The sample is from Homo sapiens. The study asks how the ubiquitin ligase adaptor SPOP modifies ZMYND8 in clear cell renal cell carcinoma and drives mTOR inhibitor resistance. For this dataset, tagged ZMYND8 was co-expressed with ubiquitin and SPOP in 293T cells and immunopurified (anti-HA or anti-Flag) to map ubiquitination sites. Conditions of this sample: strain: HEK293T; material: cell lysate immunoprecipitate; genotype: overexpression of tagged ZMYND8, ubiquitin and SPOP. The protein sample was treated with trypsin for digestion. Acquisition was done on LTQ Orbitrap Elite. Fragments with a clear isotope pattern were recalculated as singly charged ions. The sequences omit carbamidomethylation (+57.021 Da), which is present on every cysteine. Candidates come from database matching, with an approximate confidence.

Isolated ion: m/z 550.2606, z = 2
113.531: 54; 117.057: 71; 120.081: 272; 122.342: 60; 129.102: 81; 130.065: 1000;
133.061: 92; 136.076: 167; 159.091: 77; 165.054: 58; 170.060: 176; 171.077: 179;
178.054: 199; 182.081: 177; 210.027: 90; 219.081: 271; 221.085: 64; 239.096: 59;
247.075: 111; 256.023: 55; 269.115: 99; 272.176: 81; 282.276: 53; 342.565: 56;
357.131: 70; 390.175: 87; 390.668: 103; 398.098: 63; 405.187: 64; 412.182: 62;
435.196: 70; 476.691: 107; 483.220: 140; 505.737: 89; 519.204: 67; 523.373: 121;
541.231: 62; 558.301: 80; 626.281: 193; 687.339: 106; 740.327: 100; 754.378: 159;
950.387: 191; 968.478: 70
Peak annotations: {"136.076": "Imm-Y", "182.081": "y1", "219.081": "a2", "247.075": "b2", "269.115": "y2", "626.281": "y5", "754.378": "y6"}
First choice: DMVKPPYSY, probability 0.99
Modified residues: none | Chemical formula: C51H74N10O15S | Monoisotopic mass: 1098.5056 Da | Precursor mass error: +1.0 ppm | Matched intensity: 21% | Bond coverage: 5 of 8 | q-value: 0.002 | Protein match: Forkhead box protein C1 (FOXC1, Q12948) | Location: 75-83 | Organism: Homo sapiens | Observed mass: 1098.507 Da